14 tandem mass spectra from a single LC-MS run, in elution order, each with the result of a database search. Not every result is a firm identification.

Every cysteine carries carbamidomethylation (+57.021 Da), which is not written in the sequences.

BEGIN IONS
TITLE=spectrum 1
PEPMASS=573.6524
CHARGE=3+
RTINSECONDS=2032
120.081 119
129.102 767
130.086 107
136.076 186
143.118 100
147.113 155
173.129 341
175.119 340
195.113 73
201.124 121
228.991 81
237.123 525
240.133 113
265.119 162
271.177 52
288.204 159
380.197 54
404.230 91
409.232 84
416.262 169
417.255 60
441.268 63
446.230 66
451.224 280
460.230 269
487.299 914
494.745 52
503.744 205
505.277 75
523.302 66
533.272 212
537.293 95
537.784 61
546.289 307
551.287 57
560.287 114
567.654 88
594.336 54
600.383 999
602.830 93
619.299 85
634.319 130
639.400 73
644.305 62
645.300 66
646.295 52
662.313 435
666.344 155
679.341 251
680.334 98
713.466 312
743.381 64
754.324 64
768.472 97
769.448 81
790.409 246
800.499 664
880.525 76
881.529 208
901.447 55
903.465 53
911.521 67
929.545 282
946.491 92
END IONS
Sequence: K[Methyl]FNEEKESLLAQIR
Probability correct: 40%
Runners-up: KFNE[Methyl]EKESLLAQIR (25%); none of these (35%)
The fragments leave the site open.
Observed mass: 1717.935 Da
Fragment assignments under the best match:
immonium F 120.081
SL-CO internal 173.129
y1 175.119
SL internal 201.124
y2-NH3 271.177
y2 288.204
b3 404.230
y3 416.262
b7-H2O++ 451.224
b7++ 460.230
y4 487.299
b8-H2O++ 494.745
b8++ 503.744
a4 505.277
b4 533.272
b9-H2O++ 551.287
b9++ 560.287
precursor-H2O+++ 567.654
y5 600.383
a5 634.319
b5-H2O 644.305
b5 662.313
y6 713.466
b6 790.409
y7 800.499
b7-H2O 901.447
y8 929.545

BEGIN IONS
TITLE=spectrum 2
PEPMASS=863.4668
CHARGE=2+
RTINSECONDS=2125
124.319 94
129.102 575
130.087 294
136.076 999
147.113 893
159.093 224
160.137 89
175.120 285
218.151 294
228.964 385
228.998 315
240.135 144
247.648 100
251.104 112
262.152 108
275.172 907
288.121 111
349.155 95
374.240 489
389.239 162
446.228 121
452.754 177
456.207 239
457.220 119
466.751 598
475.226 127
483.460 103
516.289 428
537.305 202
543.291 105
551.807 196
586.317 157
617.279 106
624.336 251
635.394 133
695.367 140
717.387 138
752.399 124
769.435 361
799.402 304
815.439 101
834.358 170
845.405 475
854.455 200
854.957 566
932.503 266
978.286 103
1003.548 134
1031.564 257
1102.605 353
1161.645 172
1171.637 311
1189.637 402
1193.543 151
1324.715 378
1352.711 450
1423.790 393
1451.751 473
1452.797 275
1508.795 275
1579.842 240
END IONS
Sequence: R[Methyl]VVASQNYVASYVGAK
Probability correct: 80%
Runners-up: none of these (20%)
Observed mass: 1724.919 Da
Fragment assignments:
y1-H2O 129.102
y1-NH3 130.087
immonium Y 136.076
y1 147.113
y2 218.151
SY internal 251.104
y3 275.172
y4 374.240
b8++ 466.751
b9++ 516.289
y5 537.305
b10-NH3++ 543.291
b10++ 551.807
b11-H2O++ 586.317
y6 624.336
y7 695.367
b13-H2O++ 717.387
b7-NH3 752.399
b7 769.435
precursor-H2O++ 854.455
precursor-NH3++ 854.957
b8 932.503
b9 1031.564
b10 1102.605
a11 1161.645
b11-H2O 1171.637
b11 1189.637
b12 1352.711
b13 1451.751
b14 1508.795
b15 1579.842

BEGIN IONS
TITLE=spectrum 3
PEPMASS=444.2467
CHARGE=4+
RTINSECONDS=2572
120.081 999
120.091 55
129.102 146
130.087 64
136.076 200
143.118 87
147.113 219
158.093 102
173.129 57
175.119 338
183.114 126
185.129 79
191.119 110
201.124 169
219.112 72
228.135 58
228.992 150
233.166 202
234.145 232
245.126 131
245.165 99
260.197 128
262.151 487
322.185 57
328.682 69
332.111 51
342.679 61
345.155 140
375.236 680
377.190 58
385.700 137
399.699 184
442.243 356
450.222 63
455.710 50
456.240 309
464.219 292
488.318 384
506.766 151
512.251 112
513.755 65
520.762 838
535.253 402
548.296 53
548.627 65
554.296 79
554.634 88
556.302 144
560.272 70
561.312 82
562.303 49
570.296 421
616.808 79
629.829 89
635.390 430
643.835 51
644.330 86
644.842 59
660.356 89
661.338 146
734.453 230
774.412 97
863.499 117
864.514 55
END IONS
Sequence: LNAK[Methyl]FEGHEVFLLSR
Probability correct: 65%
Runners-up: LNAKFE[Methyl]GHEVFLLSR (20%); none of these (15%)
The fragments leave the site open.
Observed mass: 1772.958 Da
Fragment assignments under the best match:
immonium F 120.081
y1-NH3 158.093
LS-CO internal 173.129
y1 175.119
LS-H2O internal 183.114
LS internal 201.124
b2 228.135
y2-NH3 245.126
y2 262.151
y3 375.236
b8++ 456.240
y4 488.318
b9-NH3++ 512.251
b9++ 520.762
y14+++ 554.296
y14+++ isotope 554.634
b10++ 570.296
y5 635.390
b11++ 643.835
y6 734.453
b7 774.412
y7 863.499

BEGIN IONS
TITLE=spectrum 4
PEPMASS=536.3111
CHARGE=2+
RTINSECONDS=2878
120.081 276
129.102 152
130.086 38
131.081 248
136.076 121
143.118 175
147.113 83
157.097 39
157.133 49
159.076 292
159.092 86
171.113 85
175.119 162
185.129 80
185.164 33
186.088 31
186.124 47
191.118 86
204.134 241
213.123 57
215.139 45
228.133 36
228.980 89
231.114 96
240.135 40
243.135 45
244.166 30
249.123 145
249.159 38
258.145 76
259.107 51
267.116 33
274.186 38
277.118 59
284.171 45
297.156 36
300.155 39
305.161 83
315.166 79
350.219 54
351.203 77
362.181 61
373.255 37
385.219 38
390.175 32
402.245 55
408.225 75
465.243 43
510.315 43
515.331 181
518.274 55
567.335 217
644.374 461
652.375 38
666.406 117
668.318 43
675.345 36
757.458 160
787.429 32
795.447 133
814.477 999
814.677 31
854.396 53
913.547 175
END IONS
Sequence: unknown
Observed mass: 1070.608 Da

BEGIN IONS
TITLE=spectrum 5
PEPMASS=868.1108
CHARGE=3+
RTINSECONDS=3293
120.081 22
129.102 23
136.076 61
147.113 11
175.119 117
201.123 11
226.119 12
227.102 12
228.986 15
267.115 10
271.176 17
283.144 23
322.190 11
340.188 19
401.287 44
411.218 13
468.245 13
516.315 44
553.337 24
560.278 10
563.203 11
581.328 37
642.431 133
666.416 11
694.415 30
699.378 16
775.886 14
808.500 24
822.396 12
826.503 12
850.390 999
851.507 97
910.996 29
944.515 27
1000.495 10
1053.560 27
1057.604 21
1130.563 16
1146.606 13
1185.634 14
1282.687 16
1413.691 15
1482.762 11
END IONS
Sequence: YFN[Deamidated]LENPQITVTQPEKPELNAR
Probability correct: 40%
Runners-up: YFNLEN[Deamidated]PQITVTQPEKPELNAR (30%); none of these (30%)
The fragments leave the site open.
Observed mass: 2601.311 Da
Fragment assignments under the best match:
immonium F 120.081
immonium Y 136.076
y1 175.119
a2 283.144
y6 699.378
y16++ 910.996
y9 1053.560
y20++ 1146.606
y11 1282.687
y13 1482.762

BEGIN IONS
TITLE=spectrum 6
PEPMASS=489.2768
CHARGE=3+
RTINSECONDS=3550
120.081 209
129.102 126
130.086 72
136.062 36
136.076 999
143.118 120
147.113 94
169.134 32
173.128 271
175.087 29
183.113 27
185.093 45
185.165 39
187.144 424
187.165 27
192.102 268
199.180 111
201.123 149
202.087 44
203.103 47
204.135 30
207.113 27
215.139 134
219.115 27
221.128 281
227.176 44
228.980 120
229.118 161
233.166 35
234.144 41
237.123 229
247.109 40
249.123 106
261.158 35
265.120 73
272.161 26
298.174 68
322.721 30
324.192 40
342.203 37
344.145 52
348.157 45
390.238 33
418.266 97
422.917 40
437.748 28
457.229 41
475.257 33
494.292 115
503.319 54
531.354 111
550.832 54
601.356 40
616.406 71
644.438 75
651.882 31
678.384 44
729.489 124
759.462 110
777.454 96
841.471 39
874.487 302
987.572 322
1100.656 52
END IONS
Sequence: YTTIIDDILKE[Methyl]K
Probability correct: 70%
Runners-up: YTTIIDDILK[Methyl]EK (15%)
The fragments leave the site open.
Observed mass: 1464.809 Da
Fragment assignments under the best match:
y1-H2O 129.102
y1-NH3 130.086
immonium Y 136.076
y1 147.113
TT-H2O internal 185.093
TI-CO internal 187.144
II-CO internal 199.180
y3-NH3++ 201.123
TT internal 203.103
TI internal 215.139
II internal 227.176
ID internal 229.118
a2 237.123
b2-H2O 247.109
b2 265.120
y2-H2O 272.161
y5++ 322.721
IID internal 342.203
IDD internal 344.145
b3-H2O 348.157
y3 418.266
y7++ 437.748
IIDD internal 457.229
y8++ 494.292
y4 531.354
y9++ 550.832
y10++ 601.356
y5 644.438
y11++ 651.882
y6 759.462
y7 874.487
y8 987.572
y9 1100.656

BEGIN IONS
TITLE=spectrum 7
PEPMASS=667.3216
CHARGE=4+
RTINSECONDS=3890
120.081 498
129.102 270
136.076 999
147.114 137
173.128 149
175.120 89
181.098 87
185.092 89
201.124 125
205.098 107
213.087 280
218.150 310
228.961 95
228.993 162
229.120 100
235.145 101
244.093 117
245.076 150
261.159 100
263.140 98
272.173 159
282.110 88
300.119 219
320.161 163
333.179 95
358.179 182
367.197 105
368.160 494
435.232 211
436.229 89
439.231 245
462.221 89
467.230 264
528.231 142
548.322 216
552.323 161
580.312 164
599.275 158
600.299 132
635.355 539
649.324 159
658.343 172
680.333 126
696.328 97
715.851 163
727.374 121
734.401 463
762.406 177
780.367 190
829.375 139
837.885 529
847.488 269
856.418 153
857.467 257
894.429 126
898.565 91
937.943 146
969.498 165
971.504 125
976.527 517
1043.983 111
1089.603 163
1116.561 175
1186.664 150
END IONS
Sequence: not identified
Observed mass: 2665.257 Da

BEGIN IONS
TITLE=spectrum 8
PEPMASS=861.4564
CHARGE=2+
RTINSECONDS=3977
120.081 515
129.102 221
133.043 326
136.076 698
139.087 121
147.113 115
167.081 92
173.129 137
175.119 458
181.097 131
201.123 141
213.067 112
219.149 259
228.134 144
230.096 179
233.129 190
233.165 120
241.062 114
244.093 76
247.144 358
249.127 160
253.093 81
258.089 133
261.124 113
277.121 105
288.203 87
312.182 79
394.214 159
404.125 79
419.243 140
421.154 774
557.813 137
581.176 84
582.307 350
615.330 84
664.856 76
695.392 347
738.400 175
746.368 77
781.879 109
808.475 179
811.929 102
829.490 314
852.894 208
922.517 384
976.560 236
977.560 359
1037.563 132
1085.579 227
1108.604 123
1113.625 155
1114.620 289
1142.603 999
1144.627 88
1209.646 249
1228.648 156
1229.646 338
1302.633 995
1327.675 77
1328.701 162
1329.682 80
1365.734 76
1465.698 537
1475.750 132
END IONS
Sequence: not identified
Observed mass: 1720.898 Da

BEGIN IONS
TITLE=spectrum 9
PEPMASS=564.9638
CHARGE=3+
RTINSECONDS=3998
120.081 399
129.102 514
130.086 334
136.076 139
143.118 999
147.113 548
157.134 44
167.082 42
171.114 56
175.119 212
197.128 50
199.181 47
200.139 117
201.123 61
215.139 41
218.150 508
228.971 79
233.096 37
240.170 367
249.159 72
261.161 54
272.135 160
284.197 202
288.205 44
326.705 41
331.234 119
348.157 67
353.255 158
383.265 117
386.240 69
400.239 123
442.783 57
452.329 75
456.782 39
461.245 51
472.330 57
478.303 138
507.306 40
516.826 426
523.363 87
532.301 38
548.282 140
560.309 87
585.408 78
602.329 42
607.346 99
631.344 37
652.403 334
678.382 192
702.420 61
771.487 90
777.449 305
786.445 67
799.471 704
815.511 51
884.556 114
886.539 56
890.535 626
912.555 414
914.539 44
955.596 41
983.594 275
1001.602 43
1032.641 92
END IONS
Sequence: EMAFDLAKAINAEIR isolated at M+1
Probability correct: 50%
Runners-up: SIKM[Oxidation]SEDEINKALAK (15%); none of these (35%)
More than one sequence is compatible with the scan.
Observed mass: 1691.870 Da (M+1 peak)
Fragment assignments under the best match:
immonium F 120.081
y1 175.119
a2 233.096
y2 288.205
y5 602.329
y11++ 607.346
y7 786.445
y8 914.539

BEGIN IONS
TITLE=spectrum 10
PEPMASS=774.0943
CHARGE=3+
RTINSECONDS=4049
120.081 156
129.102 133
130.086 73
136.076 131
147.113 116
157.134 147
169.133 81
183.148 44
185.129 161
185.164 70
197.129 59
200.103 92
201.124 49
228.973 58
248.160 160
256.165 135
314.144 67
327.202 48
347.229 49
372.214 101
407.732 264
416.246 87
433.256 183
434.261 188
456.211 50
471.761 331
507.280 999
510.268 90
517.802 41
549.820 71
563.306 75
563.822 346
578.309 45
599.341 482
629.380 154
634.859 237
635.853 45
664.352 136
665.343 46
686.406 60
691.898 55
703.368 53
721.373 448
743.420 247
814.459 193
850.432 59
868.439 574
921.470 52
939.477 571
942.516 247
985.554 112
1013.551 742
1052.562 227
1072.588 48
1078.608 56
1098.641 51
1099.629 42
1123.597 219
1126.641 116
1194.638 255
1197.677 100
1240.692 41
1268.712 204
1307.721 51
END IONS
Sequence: R[Methyl]VYPVGGAQAIAALAFGTESVTK
Probability correct: 85%
Runners-up: none of these (15%)
Observed mass: 2319.261 Da; Stretches of unproven order: R1-Y3, P4-V5
Fragment assignments:
immonium F 120.081
y1-H2O 129.102
y1-NH3 130.086
immonium Y 136.076
y1 147.113
AI-CO internal 157.134
PV-CO internal 169.133
AI internal 185.129
PV internal 197.129
AQ internal 200.103
VT internal 201.124
y2 248.160
AIA internal 256.165
GGAQ internal 314.144
AIAA internal 327.202
y3 347.229
b7++ 372.214
b8++ 407.732
y4-H2O 416.246
b3 433.256
y4 434.261
b9++ 471.761
b10++ 507.280
PVGGAQ internal 510.268
y5 563.306
b11++ 563.822
b12++ 599.341
b5 629.380
b13++ 634.859
y6 664.352
y7-H2O 703.368
y7 721.373
b7 743.420
b8 814.459
y8-H2O 850.432
y8 868.439
y9-H2O 921.470
y9 939.477
b9 942.516
a10 985.554
b10 1013.551
y10 1052.562
a11 1098.641
y11 1123.597
b11 1126.641
y12 1194.638
b12 1197.677
b13 1268.712
y13 1307.721

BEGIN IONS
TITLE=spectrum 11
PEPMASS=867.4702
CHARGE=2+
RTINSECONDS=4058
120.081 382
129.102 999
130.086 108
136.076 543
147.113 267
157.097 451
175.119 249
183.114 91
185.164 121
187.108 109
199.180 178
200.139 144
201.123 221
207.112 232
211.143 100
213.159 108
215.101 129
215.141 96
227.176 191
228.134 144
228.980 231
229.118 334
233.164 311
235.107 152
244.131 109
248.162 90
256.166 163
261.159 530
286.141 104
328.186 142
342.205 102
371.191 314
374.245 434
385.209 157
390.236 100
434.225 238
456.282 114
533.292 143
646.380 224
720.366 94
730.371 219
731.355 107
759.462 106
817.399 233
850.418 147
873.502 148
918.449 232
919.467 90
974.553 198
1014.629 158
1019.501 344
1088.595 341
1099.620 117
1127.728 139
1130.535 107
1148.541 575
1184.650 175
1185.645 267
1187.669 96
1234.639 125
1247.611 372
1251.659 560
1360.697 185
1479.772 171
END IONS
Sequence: FLLLVETTSPSED[Methyl]LR
Probability correct: 60%
Runners-up: FLLLVETTSPSE[Methyl]DLR (30%)
The fragments leave the site open.
Observed mass: 1732.926 Da
Fragment assignments under the best match:
immonium F 120.081
y1 175.119
a2 233.164
b2 261.159
TSP internal 286.141
LVE internal 342.205
b3 374.245
y6 730.371
y7 817.399
y8 918.449
y9 1019.501
y10-H2O 1130.535
y10 1148.541
y11 1247.611
y12 1360.697

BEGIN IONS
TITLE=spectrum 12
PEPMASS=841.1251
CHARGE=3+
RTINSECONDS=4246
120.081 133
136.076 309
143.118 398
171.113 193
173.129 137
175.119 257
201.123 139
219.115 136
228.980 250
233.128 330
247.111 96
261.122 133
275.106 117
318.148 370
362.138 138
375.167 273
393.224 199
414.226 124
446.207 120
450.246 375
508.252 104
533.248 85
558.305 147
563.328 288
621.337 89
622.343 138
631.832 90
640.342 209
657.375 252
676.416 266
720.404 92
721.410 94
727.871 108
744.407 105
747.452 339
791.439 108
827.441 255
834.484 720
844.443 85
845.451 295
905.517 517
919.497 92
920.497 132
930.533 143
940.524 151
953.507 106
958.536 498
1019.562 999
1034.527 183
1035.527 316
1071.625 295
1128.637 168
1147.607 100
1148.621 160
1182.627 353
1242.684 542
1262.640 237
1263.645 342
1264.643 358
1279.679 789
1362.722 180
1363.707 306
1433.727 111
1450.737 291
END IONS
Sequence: VK[Methyl]QGMVSTLIGNPYNASALLGFAR
Probability correct: 80%
Runners-up: none of these (20%)
Observed mass: 2520.353 Da
Fragment assignments:
immonium F 120.081
immonium Y 136.076
IG-CO internal 143.118
IG internal 171.113
y1 175.119
FA internal 219.115
PY-CO internal 233.128
PY internal 261.122
MVS internal 318.148
NPY internal 375.167
y3 393.224
b8-H2O++ 414.226
y4 450.246
b5 558.305
y5 563.328
y12-NH3++ 631.832
y12++ 640.342
b6 657.375
y6 676.416
b7 744.407
y7 747.452
b8-H2O 827.441
y8 834.484
b16++ 844.443
b8 845.451
y9 905.517
b9-H2O 940.524
b9 958.536
y10 1019.562
b10 1071.625
b11 1128.637
y11 1182.627
b12 1242.684
y12-NH3 1262.640
y12-NH3 isotope 1263.645
y12-NH3 2nd isotope 1264.643
y12 1279.679
y14-NH3 1433.727
y14 1450.737

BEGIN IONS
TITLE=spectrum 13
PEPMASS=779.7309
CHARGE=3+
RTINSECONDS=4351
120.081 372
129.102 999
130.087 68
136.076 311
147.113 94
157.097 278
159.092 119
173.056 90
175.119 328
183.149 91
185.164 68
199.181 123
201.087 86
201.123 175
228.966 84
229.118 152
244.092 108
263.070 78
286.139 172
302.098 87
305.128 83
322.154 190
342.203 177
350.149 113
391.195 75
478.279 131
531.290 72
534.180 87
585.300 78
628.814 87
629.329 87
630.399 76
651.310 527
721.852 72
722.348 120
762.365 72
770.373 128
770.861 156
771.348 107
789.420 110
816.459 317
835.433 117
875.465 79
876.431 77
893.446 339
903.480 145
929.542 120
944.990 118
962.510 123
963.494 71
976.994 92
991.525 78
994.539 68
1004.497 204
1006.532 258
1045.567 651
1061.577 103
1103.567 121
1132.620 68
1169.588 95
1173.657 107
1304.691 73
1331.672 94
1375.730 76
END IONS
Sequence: not identified
Observed mass: 2336.171 Da

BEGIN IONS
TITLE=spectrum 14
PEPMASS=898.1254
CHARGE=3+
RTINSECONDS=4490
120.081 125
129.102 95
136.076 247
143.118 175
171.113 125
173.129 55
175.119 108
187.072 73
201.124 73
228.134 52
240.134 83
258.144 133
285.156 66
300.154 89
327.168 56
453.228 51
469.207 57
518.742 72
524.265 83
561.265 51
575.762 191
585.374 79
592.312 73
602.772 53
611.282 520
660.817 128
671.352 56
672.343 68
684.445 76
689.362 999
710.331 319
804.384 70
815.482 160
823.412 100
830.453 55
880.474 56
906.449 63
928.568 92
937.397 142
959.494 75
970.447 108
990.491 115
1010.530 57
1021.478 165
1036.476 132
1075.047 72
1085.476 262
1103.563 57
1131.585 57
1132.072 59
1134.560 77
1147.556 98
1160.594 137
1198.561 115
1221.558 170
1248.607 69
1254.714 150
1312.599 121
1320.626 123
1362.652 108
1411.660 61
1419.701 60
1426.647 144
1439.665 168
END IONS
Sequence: unknown
Observed mass: 2691.354 Da

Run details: Recorded for this sample: organism: Metallosphaera javensis and Candidatus Micrarchaeota ARM-1; material: whole cells; treatment: co-culture with symbiont ARM-1. Digested with trypsin. The mass spectrometer used was Orbitrap Exploris 480, with HCD as the fragmentation method.